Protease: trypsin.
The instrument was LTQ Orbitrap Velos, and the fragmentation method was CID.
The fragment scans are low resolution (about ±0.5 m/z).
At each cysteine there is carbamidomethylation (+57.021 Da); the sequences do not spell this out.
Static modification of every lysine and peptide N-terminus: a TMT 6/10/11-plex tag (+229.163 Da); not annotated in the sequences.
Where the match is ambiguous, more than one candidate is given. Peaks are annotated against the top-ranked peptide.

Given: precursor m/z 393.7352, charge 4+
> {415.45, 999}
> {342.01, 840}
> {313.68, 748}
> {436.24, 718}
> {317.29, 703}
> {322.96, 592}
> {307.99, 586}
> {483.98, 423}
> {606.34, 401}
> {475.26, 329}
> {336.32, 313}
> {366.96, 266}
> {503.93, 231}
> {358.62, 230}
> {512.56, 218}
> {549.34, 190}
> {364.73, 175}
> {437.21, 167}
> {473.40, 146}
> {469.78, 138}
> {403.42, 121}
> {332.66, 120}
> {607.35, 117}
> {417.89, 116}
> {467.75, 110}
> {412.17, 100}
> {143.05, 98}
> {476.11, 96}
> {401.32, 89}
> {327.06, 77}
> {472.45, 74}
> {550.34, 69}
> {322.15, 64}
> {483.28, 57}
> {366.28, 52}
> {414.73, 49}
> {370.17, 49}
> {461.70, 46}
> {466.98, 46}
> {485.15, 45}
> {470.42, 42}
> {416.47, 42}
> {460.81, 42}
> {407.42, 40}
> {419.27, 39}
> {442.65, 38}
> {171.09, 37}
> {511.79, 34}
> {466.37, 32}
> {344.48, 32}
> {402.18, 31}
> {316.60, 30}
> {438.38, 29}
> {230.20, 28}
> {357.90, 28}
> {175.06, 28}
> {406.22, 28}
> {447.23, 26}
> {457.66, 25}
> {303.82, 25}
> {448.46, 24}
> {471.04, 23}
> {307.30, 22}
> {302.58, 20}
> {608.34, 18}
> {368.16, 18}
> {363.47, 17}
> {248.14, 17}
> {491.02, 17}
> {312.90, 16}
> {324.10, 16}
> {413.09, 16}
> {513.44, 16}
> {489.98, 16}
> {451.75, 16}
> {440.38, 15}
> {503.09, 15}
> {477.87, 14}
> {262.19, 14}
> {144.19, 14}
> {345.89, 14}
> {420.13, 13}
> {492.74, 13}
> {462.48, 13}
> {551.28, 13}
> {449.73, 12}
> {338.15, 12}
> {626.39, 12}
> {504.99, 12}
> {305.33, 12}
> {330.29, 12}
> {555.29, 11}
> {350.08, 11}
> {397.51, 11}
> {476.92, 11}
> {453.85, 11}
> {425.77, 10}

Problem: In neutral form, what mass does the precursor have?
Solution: The neutral mass is 1570.912 Da, from (m/z − 1.00728) × 4.

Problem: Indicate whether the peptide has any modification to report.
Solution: Negative.

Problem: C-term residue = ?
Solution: Arginine, R.

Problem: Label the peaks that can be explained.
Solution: y1 (175.06), y2 (322.15), y3 (436.24), y4 (549.34), y5 (606.34), b3^2 (415.45), b4^2 (483.98), b4^3 (322.96), b5^2 (512.56), b5^3 (342.01), b7^3 (417.89), y3+i (437.21), y4+i (550.34), y5+i (607.35)

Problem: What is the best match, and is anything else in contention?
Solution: QKNHGINFR
Estimated confidence: 99%

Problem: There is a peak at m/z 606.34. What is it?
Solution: m/z 606.34 is identified as y5, representing the last 5 residues (GINFR), charge 1+.

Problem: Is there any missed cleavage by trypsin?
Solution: n = 1; after K2.

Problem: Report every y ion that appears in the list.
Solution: y1, y2, y3, y4 and y5.

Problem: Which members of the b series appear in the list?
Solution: b3, b4, b5 and b7.